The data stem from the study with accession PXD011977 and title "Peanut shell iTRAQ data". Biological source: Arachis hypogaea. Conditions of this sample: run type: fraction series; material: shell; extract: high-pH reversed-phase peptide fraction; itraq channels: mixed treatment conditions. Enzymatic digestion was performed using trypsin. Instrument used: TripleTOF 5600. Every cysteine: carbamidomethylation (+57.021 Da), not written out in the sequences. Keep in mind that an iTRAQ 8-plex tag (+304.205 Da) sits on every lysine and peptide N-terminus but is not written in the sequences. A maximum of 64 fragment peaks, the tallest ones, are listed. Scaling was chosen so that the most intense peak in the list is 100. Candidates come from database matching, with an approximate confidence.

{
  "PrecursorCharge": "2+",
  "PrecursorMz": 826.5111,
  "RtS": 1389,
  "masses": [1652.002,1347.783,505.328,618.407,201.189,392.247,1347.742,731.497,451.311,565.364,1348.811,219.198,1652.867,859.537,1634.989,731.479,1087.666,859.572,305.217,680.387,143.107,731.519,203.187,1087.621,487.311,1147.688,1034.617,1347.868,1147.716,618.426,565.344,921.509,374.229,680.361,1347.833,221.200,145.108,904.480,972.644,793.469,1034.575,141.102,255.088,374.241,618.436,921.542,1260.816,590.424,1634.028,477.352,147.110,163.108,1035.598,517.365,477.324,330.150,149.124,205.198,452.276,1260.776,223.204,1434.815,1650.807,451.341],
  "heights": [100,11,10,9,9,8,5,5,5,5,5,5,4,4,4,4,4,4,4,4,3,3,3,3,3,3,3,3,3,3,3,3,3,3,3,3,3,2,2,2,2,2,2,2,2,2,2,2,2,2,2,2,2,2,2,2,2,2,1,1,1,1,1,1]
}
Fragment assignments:
y1	451.31
y2	565.36
y3	680.39
y4	793.47
y5	921.54
y6	1034.62
y7	1147.69
y8	1260.78
b1	392.25
b2	505.33
b3	618.41
b4	731.50
b5	859.57
b6	972.64
b7	1087.67
y7-18^2+	565.34
b2-18	487.31
a3	590.42
What it could be:
1) SIILQIDNK (0.99)
Modifications: only the fixed ones | Monoisotopic mass: 1651.0130 Da | Backbone bonds with an ion: 8 of 8 | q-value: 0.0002 | Precursor neutral mass: 1651.008 Da | Residues whose order the peaks leave open: none